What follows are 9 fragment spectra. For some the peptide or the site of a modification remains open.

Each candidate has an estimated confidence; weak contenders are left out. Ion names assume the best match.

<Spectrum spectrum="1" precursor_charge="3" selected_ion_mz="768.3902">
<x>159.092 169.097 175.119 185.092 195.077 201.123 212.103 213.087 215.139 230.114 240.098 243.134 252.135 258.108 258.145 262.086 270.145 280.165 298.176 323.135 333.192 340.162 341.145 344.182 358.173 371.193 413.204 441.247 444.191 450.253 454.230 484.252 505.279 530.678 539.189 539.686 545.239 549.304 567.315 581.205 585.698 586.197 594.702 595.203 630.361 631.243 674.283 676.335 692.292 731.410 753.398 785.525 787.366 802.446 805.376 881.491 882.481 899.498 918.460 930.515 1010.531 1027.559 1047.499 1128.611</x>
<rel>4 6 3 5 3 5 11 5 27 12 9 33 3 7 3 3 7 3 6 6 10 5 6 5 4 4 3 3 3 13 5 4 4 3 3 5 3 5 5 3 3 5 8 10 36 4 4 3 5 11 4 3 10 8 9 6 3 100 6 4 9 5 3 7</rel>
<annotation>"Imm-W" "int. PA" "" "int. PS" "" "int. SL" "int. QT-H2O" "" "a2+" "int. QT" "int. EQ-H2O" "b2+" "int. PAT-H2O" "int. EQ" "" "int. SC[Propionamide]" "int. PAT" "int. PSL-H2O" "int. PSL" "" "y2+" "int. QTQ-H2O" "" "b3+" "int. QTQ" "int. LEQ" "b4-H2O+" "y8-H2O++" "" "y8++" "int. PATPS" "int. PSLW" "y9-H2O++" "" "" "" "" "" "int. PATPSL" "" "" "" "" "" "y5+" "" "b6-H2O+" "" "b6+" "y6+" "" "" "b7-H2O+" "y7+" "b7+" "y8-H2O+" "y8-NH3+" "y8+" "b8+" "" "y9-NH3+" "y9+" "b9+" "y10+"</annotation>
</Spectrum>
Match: IETSC[Propionamide]SLLEQTQPATPSLWK
Conf.: moderate
Measured neutral mass: 2302.149 Da

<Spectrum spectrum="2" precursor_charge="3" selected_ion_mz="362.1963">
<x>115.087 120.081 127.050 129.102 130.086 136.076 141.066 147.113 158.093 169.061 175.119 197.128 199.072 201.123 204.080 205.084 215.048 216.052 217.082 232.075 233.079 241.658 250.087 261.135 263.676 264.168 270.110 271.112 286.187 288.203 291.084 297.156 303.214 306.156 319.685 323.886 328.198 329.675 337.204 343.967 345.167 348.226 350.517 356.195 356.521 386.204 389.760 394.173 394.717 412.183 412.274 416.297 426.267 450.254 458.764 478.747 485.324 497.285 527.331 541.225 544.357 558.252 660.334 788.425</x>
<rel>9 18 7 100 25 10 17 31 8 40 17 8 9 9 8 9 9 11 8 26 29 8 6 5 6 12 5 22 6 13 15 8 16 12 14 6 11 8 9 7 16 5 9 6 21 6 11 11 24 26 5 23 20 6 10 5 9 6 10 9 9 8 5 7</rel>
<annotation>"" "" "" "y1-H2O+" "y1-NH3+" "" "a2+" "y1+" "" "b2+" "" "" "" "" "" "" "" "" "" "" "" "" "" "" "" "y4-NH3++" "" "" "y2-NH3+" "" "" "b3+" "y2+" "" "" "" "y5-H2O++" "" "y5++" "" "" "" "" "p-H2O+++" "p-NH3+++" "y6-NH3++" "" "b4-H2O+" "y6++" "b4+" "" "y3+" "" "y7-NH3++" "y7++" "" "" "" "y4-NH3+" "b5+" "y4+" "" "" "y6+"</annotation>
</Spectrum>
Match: AD[Dehydrated]KDEQIRK
Conf.: strong
Modified residues: dehydration on D2
Precursor mass error: -0.2 ppm
Protein match: DNA repair protein RAD50 (RAD50, Q92878)
Measured neutral mass: 1083.567 Da

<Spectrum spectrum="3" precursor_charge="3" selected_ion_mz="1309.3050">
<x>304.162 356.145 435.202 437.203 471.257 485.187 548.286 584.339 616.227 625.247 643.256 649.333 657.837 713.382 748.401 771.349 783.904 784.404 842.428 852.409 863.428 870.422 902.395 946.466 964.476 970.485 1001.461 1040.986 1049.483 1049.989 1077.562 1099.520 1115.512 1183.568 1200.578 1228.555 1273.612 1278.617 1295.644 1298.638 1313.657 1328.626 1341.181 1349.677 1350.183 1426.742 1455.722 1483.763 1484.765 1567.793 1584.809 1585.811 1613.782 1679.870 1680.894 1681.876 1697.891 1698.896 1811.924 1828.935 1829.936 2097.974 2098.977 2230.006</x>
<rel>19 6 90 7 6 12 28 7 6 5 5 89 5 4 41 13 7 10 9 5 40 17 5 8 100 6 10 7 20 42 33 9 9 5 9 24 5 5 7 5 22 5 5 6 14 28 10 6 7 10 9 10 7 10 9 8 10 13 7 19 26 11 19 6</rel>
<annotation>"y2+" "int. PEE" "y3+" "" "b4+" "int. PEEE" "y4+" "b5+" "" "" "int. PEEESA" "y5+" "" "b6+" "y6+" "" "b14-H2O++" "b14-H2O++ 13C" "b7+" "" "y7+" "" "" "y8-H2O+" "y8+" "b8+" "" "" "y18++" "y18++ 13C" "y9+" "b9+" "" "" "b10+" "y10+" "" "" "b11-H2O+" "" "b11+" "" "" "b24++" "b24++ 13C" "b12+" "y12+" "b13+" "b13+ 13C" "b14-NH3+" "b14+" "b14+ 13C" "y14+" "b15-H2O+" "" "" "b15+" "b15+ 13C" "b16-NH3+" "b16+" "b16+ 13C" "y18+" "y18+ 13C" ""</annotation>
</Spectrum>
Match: LKNDIEEQETLLGTIMPEEESAKVC[Trioxidation]LTDVTIMER
Conf.: strong
Modified residues: trioxidation on C25
Precursor mass error: +1.0 ppm
Protein match: DNA repair protein RAD50 (RAD50, Q92878)
Measured neutral mass: 3924.893 Da

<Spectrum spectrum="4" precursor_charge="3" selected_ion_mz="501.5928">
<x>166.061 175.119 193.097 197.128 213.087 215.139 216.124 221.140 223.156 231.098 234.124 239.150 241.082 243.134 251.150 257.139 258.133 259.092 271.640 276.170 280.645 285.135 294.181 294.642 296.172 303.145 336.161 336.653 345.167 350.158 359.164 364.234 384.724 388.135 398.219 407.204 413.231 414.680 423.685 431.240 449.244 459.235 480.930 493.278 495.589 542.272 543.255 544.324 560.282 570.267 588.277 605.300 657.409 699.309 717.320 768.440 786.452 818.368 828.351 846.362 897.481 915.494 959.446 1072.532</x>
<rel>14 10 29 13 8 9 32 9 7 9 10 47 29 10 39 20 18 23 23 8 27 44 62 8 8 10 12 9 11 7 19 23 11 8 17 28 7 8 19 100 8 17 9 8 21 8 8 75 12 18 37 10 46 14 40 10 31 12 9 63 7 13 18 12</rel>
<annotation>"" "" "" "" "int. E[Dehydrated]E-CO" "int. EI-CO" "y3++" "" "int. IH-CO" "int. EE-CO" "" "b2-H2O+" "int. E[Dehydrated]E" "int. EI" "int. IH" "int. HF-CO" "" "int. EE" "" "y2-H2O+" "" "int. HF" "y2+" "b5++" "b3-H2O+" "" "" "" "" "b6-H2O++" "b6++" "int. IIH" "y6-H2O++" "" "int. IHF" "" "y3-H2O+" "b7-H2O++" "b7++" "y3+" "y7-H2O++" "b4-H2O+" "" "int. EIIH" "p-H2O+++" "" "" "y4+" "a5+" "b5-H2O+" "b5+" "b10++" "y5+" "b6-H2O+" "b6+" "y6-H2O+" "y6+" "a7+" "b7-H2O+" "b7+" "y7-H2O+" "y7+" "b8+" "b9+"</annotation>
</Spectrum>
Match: QKGYE[Dehydrated]EEIIHFK
Conf.: moderate
Measured neutral mass: 1501.757 Da

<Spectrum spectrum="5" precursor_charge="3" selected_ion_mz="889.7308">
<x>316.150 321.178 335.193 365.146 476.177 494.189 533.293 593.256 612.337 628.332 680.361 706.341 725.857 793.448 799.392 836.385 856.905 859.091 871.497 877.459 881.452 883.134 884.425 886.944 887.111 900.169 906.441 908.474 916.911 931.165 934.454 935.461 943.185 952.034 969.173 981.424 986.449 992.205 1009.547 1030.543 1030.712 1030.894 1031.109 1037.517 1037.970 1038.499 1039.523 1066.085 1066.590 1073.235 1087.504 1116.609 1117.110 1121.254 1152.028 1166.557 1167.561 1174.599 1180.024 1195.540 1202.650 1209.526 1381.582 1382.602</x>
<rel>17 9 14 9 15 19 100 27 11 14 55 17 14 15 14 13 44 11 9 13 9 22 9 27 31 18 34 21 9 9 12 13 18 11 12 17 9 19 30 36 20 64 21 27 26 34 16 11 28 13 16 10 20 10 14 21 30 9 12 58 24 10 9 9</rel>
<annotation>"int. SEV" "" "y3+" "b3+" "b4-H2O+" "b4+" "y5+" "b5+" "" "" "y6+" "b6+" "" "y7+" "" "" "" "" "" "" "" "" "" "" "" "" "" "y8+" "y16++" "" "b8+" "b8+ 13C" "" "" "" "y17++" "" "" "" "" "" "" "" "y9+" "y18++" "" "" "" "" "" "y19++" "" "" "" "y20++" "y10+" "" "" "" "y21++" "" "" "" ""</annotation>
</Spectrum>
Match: NYSEVIEVDESDVEEDIFPTTSK with a sodium ion in place of a proton (+21.982 Da) (unlocalised)
Conf.: strong
Protein match: Double-strand break repair protein MRE11 (MRE11, P49959)
Measured neutral mass: 2666.171 Da

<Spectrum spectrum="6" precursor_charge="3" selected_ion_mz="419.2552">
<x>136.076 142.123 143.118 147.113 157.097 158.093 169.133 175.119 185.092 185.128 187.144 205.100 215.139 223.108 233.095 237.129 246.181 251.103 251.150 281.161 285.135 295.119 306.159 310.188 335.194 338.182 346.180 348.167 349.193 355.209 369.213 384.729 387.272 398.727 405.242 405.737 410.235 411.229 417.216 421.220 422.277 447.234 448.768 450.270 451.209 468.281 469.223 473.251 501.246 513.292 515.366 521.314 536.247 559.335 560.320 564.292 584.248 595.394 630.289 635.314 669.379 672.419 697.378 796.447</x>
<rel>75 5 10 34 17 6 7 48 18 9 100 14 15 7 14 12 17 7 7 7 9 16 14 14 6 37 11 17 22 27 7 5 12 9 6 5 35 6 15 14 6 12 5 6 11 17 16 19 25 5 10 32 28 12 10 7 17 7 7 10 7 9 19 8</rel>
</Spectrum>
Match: none found
Measured neutral mass: 1254.744 Da

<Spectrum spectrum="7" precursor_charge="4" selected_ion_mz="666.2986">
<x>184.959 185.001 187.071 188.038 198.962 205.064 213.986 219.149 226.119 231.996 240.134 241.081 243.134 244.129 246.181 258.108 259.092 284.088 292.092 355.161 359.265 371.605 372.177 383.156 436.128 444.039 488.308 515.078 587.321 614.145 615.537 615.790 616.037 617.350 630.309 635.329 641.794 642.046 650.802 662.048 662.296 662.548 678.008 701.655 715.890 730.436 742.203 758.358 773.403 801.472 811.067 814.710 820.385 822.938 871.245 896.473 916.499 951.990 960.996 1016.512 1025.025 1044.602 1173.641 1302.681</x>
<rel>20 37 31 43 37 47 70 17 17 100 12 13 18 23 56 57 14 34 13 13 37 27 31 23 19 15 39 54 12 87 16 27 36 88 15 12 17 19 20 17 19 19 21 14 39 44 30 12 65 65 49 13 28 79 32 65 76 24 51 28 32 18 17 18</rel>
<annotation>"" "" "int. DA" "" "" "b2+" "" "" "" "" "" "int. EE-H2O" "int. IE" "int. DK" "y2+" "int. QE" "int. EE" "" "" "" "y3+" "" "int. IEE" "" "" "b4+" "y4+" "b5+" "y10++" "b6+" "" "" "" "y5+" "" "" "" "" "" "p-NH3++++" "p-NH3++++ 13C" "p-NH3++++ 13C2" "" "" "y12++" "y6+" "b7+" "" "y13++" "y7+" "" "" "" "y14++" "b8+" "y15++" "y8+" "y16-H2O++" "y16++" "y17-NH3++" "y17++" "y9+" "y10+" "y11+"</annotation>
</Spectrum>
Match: GM[Oxidation]GEAVQEFVDKEEKDAIEELVK with an iron(III) ion in place of three protons (+52.911 Da); the site is not settled
Conf.: strong
Protein match: Double-strand break repair protein MRE11 (MRE11, P49959)
Measured neutral mass: 2661.165 Da

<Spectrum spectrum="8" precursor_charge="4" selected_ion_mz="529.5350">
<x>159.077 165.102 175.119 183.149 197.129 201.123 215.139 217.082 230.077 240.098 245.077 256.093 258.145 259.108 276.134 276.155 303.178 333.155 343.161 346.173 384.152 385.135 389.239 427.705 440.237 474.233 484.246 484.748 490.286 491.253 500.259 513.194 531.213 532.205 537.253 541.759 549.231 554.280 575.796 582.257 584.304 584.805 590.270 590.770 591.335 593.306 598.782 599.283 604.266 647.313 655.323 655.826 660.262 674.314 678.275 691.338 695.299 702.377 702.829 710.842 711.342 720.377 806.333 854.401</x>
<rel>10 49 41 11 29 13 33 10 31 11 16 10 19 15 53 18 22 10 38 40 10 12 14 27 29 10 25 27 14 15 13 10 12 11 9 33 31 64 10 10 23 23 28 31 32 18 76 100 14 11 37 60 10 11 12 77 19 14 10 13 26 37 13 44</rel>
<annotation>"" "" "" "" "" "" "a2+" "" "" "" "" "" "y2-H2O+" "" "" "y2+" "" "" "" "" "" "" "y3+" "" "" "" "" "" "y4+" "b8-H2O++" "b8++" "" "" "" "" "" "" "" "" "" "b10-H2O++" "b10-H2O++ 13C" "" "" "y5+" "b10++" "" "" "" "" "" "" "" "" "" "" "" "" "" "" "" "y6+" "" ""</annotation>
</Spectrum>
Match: EIKDAK[Carbamidomethyl]EQVSPLETTLEK
Conf.: very weak
Other contenders: EIK[Carbamidomethyl]DAKEQVSPLETTLEK - very weak
Same sequence; the site is what is uncertain.
Measured neutral mass: 2114.111 Da

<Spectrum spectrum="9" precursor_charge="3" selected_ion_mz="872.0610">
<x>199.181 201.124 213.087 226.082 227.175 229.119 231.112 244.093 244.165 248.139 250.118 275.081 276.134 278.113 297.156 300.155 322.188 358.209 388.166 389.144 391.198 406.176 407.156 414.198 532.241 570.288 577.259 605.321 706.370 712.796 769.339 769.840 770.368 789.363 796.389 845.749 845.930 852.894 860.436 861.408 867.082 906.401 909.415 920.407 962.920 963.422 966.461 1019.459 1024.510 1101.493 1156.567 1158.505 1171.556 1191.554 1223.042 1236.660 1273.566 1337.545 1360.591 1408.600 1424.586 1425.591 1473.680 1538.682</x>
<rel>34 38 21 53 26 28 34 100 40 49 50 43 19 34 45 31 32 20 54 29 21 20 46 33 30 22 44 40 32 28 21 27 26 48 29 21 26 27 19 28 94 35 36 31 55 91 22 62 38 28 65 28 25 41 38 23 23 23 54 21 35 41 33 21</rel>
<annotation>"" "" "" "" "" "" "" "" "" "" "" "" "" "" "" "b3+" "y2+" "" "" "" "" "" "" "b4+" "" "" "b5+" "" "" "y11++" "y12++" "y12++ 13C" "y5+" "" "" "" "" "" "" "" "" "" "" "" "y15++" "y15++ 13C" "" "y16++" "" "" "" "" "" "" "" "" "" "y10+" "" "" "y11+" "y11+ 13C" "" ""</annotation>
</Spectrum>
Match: AVENYINC[Carbamidomethyl]LLSGEEHDM[Dioxidation]WVFR
Conf.: very weak
Other contenders: AVENYINC[Carbamidomethyl]LLSGEEHDMW[Dioxidation]VFR - very weak
Same sequence; the site is what is uncertain.
Measured neutral mass: 2613.161 Da

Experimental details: organism=Homo sapiens. Proteolysis was carried out with trypsin. Acquired on Orbitrap Exploris 480. These are deconvoluted peaks, so an ion of higher charge, the precursor included, can appear at its 1+ m/z.